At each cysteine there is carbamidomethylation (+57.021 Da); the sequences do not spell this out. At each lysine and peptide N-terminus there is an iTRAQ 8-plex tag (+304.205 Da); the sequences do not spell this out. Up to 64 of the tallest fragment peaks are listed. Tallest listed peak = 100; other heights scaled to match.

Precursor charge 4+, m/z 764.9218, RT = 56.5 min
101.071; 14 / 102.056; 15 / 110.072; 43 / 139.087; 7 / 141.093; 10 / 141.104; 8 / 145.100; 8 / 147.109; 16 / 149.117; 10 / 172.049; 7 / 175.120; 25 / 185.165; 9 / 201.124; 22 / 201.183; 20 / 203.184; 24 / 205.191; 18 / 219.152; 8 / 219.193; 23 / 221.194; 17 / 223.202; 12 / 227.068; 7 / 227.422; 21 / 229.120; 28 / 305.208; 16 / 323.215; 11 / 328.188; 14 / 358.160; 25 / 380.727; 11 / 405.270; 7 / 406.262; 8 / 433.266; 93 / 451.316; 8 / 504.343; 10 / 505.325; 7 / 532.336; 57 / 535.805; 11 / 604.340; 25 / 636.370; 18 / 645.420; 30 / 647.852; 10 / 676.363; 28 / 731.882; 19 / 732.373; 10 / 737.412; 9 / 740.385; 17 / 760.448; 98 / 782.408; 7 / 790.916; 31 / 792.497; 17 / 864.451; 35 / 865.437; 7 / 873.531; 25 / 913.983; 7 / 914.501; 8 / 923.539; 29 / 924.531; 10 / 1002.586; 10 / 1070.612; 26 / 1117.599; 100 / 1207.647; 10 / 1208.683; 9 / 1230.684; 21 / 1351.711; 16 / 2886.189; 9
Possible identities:
1. QVLDLEDLVFTQGSHFMANKR, highly likely, 90%
PTMs: only the fixed ones
Formula: C122[13C]14H218N36[15N]2O39S
Mass error: +6.7 ppm
Precursor neutral mass: 3055.658 Da
Explained peaks: 1117.599 = b7 | 760.448 = b4 | 433.266 = b1 | 532.336 = b2 | 110.072 = H immonium | 864.451 = y12^2 | 790.916 = y11^2 | 645.420 = b3 | 923.539 = y5 | 229.120 = int(LD) | 676.363 = y9^2 | 1070.612 = y6 | 358.160 = int(DLE) | 873.531 = b5 | 604.340 = y7^2 | 175.120 = y1 | 201.124 = int(LD-CO) | 1230.684 = b8 | 731.882 = y10-NH3^2 | 740.385 = y10^2 | 792.497 = y4 | 1351.711 = y9 | 102.056 = E immonium | 328.188 = int(VLD) | 101.071 = Q immonium | 535.805 = y6^2 | 647.852 = y8^2 | 1002.586 = b6 | 1207.647 = y7 | 504.343 = a2 | 405.270 = a1 | 913.983 = y13^2 | 782.408 = y11-NH3^2

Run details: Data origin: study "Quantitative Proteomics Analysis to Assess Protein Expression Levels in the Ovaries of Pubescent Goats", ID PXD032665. The origin of the sample is Capra hircus. Experimental condition: strain: Anhui white goat; material: ovary; itraq mix: prepubertal and pubertal ovaries. The sample was digested using trypsin. Acquisition instrument: Q Exactive HF.